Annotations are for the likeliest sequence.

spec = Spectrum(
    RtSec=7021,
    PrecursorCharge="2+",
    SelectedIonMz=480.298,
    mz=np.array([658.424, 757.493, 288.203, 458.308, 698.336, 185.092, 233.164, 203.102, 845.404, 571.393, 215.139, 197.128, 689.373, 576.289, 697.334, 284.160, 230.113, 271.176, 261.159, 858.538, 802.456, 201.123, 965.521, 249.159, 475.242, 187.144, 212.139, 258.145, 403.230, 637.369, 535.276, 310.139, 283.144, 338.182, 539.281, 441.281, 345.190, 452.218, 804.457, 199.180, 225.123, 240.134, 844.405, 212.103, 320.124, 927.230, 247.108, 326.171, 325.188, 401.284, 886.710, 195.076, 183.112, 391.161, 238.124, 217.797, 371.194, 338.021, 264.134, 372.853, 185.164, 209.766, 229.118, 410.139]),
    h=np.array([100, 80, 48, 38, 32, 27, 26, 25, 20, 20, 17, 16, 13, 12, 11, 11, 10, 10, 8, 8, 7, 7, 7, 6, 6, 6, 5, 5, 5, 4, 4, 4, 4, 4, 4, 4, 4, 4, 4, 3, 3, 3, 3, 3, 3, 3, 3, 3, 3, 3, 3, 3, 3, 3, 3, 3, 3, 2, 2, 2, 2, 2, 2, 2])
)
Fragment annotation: 288.203 y2; 401.284 y3; 458.308 y4; 571.393 y5; 658.424 y6; 757.493 y7; 858.538 y8; 203.102 b2; 271.176 y2-NH3; 441.281 y4-NH3; 185.092 b2-H2O; 284.160 b3-H2O; 371.194 b4-H2O; 183.112 int TV-H2O; 201.123 int TV; 240.134 int SLG-H2O; 258.145 int SLG
Best candidate: TTVSLGLLR (confidence 99%)
Modified residues: none
Chemical formula: C42H78N12O13
Monoisotopic mass: 958.5811 Da
Matched intensity: 57%
Protein match: DsrN protein (dsrN, Q8KAB5)
Protein positions: 12-20
Species: Chlorobaculum tepidum
Measured neutral mass: 958.581 Da
Stretches of unproven order: L8-R9

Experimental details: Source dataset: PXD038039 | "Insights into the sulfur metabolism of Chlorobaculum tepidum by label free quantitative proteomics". organism=Chlorobaculum tepidum TLS. Conditions of this sample: material: whole cell lysate; time: 40 hours post incubation. Protease used: trypsin. Fragmentation was done with HCD.